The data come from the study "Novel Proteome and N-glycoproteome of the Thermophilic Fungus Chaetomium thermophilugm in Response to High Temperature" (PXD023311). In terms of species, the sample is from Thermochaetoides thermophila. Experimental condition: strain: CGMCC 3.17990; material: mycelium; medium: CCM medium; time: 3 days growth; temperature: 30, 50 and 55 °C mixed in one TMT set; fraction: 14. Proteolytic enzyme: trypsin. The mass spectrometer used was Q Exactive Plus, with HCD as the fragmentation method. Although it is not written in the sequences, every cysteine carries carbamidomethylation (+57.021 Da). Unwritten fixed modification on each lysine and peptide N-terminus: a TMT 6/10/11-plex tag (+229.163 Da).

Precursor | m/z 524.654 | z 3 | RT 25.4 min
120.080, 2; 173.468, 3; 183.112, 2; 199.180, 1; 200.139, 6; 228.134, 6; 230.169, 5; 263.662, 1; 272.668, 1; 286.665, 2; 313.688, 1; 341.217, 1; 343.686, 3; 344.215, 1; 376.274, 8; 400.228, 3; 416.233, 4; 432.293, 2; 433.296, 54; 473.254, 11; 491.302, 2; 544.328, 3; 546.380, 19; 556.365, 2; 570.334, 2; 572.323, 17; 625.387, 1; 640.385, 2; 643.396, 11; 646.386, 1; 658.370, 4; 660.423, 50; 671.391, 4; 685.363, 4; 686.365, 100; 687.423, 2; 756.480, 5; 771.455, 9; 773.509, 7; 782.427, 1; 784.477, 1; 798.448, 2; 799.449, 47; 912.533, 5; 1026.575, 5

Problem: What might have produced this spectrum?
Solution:
1. ADGVNIINLGK: high

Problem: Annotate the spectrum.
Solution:
y1 376.274
y2 433.296
y3 546.380
y4 660.423
y5 773.509
b2 416.233
b3 473.254
b4 572.323
b5 686.365
b6 799.449
b7 912.533
b8 1026.575
y4-NH3 643.396
y5-NH3 756.480
b6-NH3 782.427
a4 544.328
a5 658.370
a6 771.455
internal NI-CO 200.139
internal NI 228.134
internal NII 341.217
whole tag 230.169

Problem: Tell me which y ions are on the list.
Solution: y1, y2, y3, y4 and y5.